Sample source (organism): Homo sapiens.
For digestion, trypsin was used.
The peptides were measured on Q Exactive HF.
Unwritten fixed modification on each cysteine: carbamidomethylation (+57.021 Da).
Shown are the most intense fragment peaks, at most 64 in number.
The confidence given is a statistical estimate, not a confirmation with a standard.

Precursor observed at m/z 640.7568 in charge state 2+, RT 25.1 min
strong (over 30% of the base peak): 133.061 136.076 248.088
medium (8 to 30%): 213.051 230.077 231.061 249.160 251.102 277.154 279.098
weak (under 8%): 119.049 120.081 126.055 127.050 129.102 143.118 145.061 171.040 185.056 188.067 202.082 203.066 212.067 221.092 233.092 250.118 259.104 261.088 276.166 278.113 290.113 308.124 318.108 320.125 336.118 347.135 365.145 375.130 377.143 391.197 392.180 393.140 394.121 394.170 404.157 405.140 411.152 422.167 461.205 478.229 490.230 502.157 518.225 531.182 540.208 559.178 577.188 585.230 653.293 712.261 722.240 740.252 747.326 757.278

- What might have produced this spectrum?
  GDYGSNYLYDN [99%]

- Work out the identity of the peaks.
  136.076 [imm(Y)], 133.061 [y1], 248.088 [y2], 231.061 [y2-NH3], 279.098 [internal DY], 249.160 [internal YL-CO], 251.102 [internal DY-CO], 230.077 [y2-H2O], 277.154 [internal YL], 365.145 [a4], 422.167 [internal YGSN], 250.118 [internal NY-CO], 278.113 [internal NY], 202.082 [internal SN], 411.152 [y3], 221.092 [internal YG], 391.197 [internal NYL], 393.140 [b4], 336.118 [b3], 392.180 [internal LYD], 577.188 [b6-NH3], 740.252 [b7-NH3], 757.278 [b7], 145.061 [a2], 259.104 [internal GSN], 394.121 [y3-NH3], 318.108 [b3-H2O], 375.130 [b4-H2O], 478.229 [internal SNYL], 308.124 [a3]

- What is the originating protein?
  Histatin-1 (HTN1, P15515), residues 47 to 57.

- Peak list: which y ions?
  y1, y2 and y3.

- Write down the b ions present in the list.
  b3, b4 and b7.

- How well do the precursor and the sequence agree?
  The theoretical m/z is 640.7569, which gives an error of -0.2 ppm.